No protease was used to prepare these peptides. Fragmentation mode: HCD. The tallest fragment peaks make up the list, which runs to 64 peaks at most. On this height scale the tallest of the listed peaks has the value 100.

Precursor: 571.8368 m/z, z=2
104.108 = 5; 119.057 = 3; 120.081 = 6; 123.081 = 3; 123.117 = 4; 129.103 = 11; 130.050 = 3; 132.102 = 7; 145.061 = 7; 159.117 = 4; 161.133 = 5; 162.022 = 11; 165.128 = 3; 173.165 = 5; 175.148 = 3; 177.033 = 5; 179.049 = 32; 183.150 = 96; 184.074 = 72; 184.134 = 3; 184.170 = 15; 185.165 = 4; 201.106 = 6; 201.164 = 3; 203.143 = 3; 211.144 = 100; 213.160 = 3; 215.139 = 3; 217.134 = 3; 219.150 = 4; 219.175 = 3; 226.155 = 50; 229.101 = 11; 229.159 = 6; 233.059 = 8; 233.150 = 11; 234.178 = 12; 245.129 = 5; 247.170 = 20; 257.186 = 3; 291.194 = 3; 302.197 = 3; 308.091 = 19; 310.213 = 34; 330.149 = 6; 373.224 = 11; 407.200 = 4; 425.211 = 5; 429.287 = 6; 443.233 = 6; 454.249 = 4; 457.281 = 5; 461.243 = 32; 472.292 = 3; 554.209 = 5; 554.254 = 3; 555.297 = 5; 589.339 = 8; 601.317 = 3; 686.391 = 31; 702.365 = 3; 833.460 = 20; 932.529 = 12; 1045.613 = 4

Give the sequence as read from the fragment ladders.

The neutral mass of the precursor (m/z 571.8368, 2+) is 1141.659 Da.

y series | from C-terminus | start H2O + H+ (19.018):
y1 132.102: +113.084 = L/I
y2 233.150: +101.048 = T
y4 461.243: +228.093 = a gap consistent with D + L/I, or E + V, or M + P, or N + N
y5 589.339: +128.096 = K
y6 686.391: +97.052 = P
y7 833.460: +147.069 = F
y8 932.529: +99.069 = V
y9 1045.613: +113.084 = L/I
From the final y ion to the full peptide (MH+): 97.05 = P

Start at 1.007 (a proton) and follow the b series from the N-terminus:
b2 211.144: +210.137 = a gap consistent with L/I + P
b3 310.213: +99.069 = V
b4 457.281: +147.068 = F

Sequence with mass gaps: PLVFPK[228.093]TL. Leu and Ile weigh the same, so both are written L.

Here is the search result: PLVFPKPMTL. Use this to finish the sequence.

Gap 228.093 -> PM (228.093)
Total: 1141.657 Da calculated, 1141.659 Da from the precursor.

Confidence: very high, 99%
Ions assigned:
132.10 → y_1
233.15 → y_2
461.24 → y_4
589.34 → y_5
686.39 → y_6
833.46 → y_7
932.53 → y_8
1045.61 → y_9
211.14 → b_2
310.21 → b_3
457.28 → b_4
215.14 → y_2-H2O
443.23 → y_4-H2O
183.15 → a_2
429.29 → a_4
185.17 → int LV-CO
201.11 → int PM-CO
213.16 → int LV
217.13 → int FP-CO
226.16 → int PK
229.10 → int PM
245.13 → int FP
330.15 → int PMT
373.22 → int FPK
454.25 → int PKPM
472.29 → int VFPK
555.30 → int PKPMT
120.08 → Imm-F